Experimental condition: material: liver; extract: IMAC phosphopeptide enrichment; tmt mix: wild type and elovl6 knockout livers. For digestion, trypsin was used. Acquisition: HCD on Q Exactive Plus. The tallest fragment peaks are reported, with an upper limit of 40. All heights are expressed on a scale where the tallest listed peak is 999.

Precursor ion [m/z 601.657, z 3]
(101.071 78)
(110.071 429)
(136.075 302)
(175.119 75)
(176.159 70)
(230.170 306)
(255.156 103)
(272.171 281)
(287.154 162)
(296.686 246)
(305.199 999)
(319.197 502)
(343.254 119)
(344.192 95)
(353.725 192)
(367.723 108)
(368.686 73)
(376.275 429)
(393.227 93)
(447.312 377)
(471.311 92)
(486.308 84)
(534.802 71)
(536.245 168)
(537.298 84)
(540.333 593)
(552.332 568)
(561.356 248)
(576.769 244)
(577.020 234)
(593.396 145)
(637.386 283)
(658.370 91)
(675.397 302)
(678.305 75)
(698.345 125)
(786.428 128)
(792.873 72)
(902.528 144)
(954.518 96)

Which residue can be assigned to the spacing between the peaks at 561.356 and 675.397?
Taking the difference yields 114.041, in agreement with asparagine (N), residue mass 114.043.

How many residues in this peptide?
Residues: 12.

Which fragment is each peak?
[(540.33, "b3-H3PO4"), (376.28, "y1"), (447.31, "y2"), (230.17, "intact tag"), (675.40, "y4"), (637.39, "b4-H3PO4"), (561.36, "y3"), (902.53, "b7-H3PO4"), (786.43, "y5-NH3"), (343.25, "b1"), (954.52, "y7-NH3"), (471.31, "b2"), (658.37, "y4-NH3"), (101.07, "immonium Q"), (534.80, "y8 2+")]

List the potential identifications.
* [TMT6plex]-IQS[Phospho]PPPAQNNAK[TMT6plex] 99%